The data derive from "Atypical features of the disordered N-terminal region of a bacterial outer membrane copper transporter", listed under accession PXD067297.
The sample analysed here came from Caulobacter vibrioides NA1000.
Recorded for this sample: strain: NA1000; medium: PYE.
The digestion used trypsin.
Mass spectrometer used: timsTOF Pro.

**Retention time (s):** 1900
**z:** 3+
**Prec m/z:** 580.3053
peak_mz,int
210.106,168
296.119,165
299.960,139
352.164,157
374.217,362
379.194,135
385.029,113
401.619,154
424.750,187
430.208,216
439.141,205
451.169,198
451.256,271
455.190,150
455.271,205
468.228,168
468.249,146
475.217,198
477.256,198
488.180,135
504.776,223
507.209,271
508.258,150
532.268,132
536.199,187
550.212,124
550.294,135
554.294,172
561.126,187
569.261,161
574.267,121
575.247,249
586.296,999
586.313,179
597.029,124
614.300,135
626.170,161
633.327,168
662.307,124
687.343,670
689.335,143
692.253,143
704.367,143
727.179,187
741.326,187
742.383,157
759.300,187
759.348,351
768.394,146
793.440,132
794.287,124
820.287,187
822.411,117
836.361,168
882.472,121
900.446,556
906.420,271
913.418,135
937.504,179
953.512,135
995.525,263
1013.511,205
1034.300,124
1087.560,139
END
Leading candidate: GPATAQSLINVTPDAQR, 85%
Calculated monoisotopic mass: 1737.9010 Da | Precursor mass error: -4.0 ppm | Backbone bonds with an ion: 5 of 16 | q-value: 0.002 | Protein match: Fructokinase (CCNA_03849, A0A0H3CE85) | Position in protein: 110-126 | Organism: Caulobacter vibrioides
Peaks accounted for:
ion	m/z
y3	374.22
y5	586.30
y6	687.34
y8	900.45
b10	953.51
y5-NH3	569.26
y7-H2O	768.39
y9-H2O	995.53
b6-H2O	508.26